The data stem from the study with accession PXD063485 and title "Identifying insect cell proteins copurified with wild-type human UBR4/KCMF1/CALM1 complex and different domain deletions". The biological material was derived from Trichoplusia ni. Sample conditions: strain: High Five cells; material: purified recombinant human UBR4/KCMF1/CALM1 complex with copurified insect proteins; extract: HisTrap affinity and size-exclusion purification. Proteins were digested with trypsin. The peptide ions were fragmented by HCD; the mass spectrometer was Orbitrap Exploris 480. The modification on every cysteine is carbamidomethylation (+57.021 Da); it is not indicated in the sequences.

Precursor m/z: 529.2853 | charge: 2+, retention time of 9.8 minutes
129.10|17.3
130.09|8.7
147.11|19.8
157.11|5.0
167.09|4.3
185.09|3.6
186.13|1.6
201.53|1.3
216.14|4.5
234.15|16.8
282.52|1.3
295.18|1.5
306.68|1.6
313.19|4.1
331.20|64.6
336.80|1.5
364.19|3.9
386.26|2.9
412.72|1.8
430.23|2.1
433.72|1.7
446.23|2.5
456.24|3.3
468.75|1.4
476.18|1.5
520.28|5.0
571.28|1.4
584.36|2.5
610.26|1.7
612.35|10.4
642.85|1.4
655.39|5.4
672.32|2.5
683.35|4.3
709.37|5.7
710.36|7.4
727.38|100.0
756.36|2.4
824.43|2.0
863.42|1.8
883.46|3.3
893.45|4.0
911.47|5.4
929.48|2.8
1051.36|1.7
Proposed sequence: RKTPEDPSK (99%)
Molecular formula: C44H76N14O16
Theoretical neutral mass: 1056.5564 Da
Precursor error: -0.3 ppm
Explained intensity: 87%
Bonds covered: 5 of 8
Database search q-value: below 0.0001
Organism: Trichoplusia ni
Observed mass: 1056.556 Da
Peak labels: y1-H2O+ (129.10), y1-NH3+ (130.09), y1+ (147.11), internal PS (185.09), y2-H2O+ (216.14), y2+ (234.15), b5++ (306.68), y3-H2O+ (313.19), y3+ (331.20), b6++ (364.19), b3+ (386.26), b7++ (412.72), y4+ (446.23), b8++ (456.24), p-H2O++ (520.28), a5+ (584.36), b5+ (612.35), y6+ (672.32), b6-H2O+ (709.37), b6-NH3+ (710.36), b6+ (727.38), b7+ (824.43), y8-H2O+ (883.46), b8-H2O+ (893.45), b8+ (911.47)